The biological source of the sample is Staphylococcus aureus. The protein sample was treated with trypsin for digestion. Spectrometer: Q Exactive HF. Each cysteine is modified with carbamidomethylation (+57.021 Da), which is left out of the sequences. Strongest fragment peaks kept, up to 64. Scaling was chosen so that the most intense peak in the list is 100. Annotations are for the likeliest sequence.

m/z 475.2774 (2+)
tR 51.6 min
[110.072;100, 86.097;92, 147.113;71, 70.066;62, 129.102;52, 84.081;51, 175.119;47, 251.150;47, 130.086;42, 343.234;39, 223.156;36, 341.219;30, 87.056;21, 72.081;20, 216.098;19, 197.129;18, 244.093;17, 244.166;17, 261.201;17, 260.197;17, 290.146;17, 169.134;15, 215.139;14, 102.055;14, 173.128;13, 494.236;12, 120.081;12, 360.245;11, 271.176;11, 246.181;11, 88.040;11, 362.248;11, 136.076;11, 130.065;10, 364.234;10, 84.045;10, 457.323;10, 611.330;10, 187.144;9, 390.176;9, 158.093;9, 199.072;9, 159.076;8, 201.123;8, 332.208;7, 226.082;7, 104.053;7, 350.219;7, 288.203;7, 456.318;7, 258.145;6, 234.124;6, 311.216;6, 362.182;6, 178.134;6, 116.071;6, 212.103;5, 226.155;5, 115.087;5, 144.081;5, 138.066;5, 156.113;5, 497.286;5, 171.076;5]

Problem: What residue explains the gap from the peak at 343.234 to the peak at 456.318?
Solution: The gap comes to 113.084. The residue that fits is leucine or isoleucine (L/I), residue mass 113.084.

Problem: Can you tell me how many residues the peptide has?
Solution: The peptide has 8 residues.

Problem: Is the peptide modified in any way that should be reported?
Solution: Nope.

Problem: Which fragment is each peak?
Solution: immonium H (110.07), immonium L/I (86.10), y(1)+ (147.11), immonium P (70.07), y(1)-H2O+ (129.10), immonium K-NH3 (84.08), int. LH (251.15), y(1)-NH3+ (130.09), y(3)+ (343.23), int. LH-CO (223.16), a(1)+ (87.06), immonium V (72.08), a(2)+ (216.10), int. PV (197.13), b(2)+ (244.09), int. PV-CO (169.13), immonium E (102.06), b(4)+ (494.24), y(2)+ (246.18), int. LHI (364.23), immonium E-H2O (84.05), b(2)-H2O+ (226.08), y(4)+ (456.32)

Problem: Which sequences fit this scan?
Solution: NELHIPVK
Estimated confidence: 99%